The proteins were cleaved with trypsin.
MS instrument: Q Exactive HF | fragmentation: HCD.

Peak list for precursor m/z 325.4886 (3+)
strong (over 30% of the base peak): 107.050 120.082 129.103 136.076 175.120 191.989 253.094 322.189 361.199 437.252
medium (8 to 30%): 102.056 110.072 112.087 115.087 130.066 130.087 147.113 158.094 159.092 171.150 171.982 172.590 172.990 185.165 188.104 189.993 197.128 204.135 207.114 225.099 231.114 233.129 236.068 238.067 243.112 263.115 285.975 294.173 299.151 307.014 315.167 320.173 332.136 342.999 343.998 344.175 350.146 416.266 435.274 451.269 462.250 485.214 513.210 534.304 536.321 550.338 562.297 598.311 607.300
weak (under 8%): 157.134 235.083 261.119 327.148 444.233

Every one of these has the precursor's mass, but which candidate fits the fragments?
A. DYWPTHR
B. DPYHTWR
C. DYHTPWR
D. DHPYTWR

It is D, DHPYTWR. The number of matched b and y ions is 2 for A, 4 for B, 2 for C and 6 for D.

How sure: probable, 95%
Assigned peaks:
m/z 110.072: immonium H
m/z 112.087: immonium R-NH3
m/z 136.076: immonium Y
m/z 158.094: y1-NH3
m/z 159.092: immonium W
m/z 172.590: y2-NH3^2
m/z 175.120: y1
m/z 225.099: a2
m/z 235.083: b2-H2O
m/z 253.094: b2
m/z 332.136: b3-H2O
m/z 344.175: y2-NH3
m/z 350.146: b3
m/z 361.199: y2
m/z 444.233: y3-H2O
m/z 462.250: y3
m/z 485.214: a4
m/z 513.210: b4
m/z 607.300: y4-H2O